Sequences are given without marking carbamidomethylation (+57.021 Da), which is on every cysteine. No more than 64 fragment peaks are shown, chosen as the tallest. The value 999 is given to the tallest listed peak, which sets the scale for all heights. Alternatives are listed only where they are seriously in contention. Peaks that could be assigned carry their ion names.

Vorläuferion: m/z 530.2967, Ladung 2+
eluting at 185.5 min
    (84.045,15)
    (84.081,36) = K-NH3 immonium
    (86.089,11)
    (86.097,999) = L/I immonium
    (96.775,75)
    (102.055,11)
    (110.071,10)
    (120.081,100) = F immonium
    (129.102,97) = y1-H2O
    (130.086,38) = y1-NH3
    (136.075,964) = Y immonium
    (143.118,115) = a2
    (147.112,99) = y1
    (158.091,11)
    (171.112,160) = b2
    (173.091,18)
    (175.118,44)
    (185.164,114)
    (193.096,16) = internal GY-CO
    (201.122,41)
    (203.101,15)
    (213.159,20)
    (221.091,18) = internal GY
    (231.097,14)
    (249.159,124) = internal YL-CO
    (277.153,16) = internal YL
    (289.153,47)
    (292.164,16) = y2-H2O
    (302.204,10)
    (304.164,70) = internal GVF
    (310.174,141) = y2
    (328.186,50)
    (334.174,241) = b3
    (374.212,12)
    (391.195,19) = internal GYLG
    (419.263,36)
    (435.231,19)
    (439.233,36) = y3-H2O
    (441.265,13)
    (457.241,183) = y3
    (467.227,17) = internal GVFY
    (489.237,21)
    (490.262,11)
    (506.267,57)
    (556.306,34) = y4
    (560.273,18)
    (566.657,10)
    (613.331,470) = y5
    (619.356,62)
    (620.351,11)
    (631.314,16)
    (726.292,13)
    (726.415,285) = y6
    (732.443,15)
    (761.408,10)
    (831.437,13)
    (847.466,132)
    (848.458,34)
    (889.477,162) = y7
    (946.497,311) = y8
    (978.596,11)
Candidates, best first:
- LGYLGVFYK	99%
Modifications: none | Chemical formula: C54H78N10O12 | Calculated mass: 1058.5801 Da | Precursor mass error: -1.2 ppm | Explained intensity: 82% | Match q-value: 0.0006 | Neutral mass: 1058.579 Da | Order not fixed by the main ion series: none
Probably mixed in: VIDLLAPYR, 2+, precursor 530.31. Ions: y1 175.118, b2 213.159, b3 328.186, y3 435.231, b4 441.265, y4 506.267, y5 619.356, y7 847.466

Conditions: The proteins had been digested by trypsin. The spectra come from Q Exactive, and fragmentation was by HCD.